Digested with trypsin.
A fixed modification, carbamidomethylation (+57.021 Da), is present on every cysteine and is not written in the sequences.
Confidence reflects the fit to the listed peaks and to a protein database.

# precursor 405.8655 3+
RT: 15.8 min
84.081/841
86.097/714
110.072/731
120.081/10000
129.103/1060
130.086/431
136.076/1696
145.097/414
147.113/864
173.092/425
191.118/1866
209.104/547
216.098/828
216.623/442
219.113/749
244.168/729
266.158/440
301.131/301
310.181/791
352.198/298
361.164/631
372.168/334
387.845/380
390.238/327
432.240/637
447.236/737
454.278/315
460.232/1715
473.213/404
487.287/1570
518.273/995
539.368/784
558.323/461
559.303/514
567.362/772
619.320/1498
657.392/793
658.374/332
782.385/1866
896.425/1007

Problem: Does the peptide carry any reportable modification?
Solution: No modifications to list.

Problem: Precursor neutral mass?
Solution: It comes to 1214.575 Da, via (m/z − 1.00728) × 3.

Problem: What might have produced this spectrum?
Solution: FATNYTAHYK - 0.99

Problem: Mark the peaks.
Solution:
ion	m/z
Imm-K-NH3	84.081
Imm-H	110.072
Imm-F	120.081
y1-H2O	129.103
y1-NH3	130.086
Imm-Y	136.076
AT-CO internal	145.097
y1	147.113
AT internal	173.092
a2	191.118
AH internal	209.104
TN internal	216.098
b2	219.113
HY internal	301.131
AHY internal	372.168
y3	447.236
YTAH internal	473.213
y4	518.273
y5	619.320
y6	782.385
y7	896.425